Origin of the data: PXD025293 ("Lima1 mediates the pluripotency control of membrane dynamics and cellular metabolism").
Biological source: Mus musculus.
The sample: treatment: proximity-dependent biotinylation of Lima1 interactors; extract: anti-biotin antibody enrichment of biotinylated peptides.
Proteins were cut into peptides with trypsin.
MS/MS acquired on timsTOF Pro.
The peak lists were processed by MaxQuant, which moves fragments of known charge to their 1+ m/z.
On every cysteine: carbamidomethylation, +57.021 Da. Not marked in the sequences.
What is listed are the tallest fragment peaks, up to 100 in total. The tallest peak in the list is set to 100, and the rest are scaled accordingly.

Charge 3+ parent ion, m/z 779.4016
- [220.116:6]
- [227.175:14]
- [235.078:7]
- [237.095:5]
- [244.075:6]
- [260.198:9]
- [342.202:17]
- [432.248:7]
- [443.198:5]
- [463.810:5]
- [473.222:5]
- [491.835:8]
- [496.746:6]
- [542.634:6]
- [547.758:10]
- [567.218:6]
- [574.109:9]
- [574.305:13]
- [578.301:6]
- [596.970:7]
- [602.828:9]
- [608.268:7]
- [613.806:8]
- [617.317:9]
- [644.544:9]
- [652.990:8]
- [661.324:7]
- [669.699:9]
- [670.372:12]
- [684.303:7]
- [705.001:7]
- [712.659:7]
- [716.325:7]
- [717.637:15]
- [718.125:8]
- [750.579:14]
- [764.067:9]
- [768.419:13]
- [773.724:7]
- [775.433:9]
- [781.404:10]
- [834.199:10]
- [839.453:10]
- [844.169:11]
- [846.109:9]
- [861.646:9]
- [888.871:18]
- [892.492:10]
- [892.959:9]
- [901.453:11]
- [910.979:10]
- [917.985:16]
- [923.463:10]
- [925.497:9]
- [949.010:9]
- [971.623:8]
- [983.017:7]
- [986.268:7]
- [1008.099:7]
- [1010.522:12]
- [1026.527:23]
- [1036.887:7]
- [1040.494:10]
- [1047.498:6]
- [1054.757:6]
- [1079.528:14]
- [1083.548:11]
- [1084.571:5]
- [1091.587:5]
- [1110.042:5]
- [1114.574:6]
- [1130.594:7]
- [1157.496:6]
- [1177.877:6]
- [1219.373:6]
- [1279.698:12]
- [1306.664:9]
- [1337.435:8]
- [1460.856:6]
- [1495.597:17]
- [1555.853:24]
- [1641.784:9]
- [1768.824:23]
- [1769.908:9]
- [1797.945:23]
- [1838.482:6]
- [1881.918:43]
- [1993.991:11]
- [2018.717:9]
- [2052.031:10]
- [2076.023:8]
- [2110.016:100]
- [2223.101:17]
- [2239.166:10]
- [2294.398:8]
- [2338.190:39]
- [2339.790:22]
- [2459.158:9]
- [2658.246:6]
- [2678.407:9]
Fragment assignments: y2 (260.198), y4 (432.248), y10^2 (613.806), y14 (1768.824), y15 (1881.918), y17 (2110.016), y18 (2223.101), b2 (227.175), b3 (342.202), y9-H2O (1079.528), precursor-NH3^3 (773.724)
Best candidate: ILDILEYIHEHEYVHGDIK
Confidence in the match: highly likely
PTMs: none; Formula: C108H162N26O32; Theoretical neutral mass: 2335.1848 Da; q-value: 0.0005; Source protein: Serine/threonine-protein kinase VRK1 (Vrk1, Q80X41); Residues: 161-179; Protein's organism: Mus musculus; Measured neutral mass: 2335.183 Da; Order not shown by the fragments: E6-H9, E10-H15, G16-D17, I18-K19